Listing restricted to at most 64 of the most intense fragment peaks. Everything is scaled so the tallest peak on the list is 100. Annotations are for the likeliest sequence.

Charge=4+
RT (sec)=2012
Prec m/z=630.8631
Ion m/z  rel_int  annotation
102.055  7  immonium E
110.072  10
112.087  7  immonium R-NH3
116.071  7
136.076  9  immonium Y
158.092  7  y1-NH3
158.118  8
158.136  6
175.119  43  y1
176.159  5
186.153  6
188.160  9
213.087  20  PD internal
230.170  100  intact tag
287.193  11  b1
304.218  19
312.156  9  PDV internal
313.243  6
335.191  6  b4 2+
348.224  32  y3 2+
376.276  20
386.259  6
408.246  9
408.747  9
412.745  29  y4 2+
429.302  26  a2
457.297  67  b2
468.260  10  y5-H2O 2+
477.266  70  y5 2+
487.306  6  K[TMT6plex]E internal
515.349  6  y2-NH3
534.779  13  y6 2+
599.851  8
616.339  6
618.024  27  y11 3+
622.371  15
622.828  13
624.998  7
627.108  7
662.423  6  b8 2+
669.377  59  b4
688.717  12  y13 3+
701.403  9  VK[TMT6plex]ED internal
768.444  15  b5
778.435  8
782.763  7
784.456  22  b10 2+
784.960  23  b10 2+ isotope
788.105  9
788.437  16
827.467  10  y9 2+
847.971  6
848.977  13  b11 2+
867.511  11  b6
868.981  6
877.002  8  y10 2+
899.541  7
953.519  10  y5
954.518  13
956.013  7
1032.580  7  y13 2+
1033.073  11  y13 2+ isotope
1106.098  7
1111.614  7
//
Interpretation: [TMT6plex]-GK[Acetyl]PDVVVK[TMT6plex]EDEEYK[TMT6plex]R
P(correct): 0.90
Modified residues: a TMT 6/10/11-plex tag on the N-terminus, acetylation on K2, a TMT 6/10/11-plex tag on K8 and a TMT 6/10/11-plex tag on K14
Molecular formula: C104[13C]12H189N24[15N]3O34
Calculated mass: 2519.4204 Da
Error: +1.2 ppm
Intensity explained: 73%
Source protein: Acetyl-CoA acetyltransferase, mitochondrial (Acat1, Q8QZT1)
Residues the ladder does not order: P3-D4, V7-K8, Y13-K14

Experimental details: The sample was taken from Mus musculus. Experimental condition: strain: C57BL/6 background; material: tibialis anterior muscle; health: mixed: healthy and Duchenne muscular dystrophy models; multiplexed genotypes: wild type, mdx, mdx52 (3 mice each); fraction: IEF fraction 56. Digestion protease: trypsin. Spectra from Q Exactive, fragmentation method HCD.